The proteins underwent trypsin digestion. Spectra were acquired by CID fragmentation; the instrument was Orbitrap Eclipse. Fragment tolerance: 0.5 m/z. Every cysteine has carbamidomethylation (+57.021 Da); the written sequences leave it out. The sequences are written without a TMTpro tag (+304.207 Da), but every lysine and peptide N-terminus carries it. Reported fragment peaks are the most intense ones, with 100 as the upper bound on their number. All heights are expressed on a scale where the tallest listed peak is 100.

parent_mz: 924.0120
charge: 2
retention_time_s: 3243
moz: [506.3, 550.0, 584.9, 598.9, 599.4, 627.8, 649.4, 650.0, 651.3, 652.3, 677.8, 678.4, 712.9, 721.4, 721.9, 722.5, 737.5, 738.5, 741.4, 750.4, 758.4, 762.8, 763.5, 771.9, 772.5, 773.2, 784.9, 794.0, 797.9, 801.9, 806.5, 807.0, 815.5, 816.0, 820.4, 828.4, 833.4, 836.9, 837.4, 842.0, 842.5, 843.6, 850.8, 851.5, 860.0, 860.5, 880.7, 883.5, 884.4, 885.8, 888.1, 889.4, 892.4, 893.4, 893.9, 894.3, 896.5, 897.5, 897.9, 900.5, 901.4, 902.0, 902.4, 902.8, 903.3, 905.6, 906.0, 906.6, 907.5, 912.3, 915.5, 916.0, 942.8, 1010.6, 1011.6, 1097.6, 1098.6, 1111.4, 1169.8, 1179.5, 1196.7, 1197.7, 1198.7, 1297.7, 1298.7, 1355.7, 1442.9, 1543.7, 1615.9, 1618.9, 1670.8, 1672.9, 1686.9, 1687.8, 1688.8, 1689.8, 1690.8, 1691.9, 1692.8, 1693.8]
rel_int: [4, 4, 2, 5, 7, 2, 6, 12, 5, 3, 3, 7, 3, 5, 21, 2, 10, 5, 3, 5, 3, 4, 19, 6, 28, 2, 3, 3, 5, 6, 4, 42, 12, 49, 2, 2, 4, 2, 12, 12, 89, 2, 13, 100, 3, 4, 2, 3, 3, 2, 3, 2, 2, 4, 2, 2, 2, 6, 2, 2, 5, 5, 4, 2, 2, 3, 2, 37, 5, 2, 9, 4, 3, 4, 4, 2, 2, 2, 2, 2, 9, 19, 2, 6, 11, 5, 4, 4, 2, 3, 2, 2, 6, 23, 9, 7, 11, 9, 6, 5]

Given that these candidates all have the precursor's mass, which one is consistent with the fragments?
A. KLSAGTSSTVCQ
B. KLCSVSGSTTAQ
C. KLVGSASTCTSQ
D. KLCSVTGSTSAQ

D, namely KLCSVTGSTSAQ.

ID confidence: 99%
Assigned peaks: 651.3 [y7] | 721.9 [b8 2+] | 737.5 [b1] | 738.5 [b1 iso1] | 750.4 [y8] | 815.5 [b10 2+] | 820.4 [y9-NH3] | 833.4 [b2-NH3] | 837.4 [y9] | 842.0 [b11-H2O 2+] | 850.8 [b2] | 1010.6 [b3] | 1097.6 [b4] | 1098.6 [b4 iso1] | 1196.7 [b5] | 1297.7 [b6]